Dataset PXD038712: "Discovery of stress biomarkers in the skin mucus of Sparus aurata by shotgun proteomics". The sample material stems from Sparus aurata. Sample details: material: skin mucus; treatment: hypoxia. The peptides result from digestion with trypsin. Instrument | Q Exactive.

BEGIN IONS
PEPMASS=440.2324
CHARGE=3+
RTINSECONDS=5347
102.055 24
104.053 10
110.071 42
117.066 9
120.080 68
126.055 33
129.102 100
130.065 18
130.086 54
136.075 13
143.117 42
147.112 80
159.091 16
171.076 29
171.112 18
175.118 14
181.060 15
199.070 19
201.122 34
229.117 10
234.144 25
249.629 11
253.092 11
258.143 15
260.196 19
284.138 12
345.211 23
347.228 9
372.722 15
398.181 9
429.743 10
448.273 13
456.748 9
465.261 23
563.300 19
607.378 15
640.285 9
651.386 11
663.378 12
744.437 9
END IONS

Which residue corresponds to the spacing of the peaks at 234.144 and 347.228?
The match is leucine or isoleucine (L/I): gap 113.084, residue mass 113.084.

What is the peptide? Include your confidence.
#1 KMPWNVDTLSK (confidence 99%)

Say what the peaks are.
104.053 → imm(M)
129.102 → y1-H2O
130.086 → y1-NH3
147.112 → y1
159.091 → imm(W)
234.144 → y2
347.228 → y3
398.181 → PWN internal
448.273 → y4
563.300 → y5
640.285 → b5-NH3

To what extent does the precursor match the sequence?
Computed m/z 440.2323, giving +0.2 ppm error.

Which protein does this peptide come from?
Hsp90 co-chaperone Cdc37 (CDC37, A0A671V4U5), residues 116 to 126.

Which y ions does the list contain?
y1, y2, y3, y4 and y5.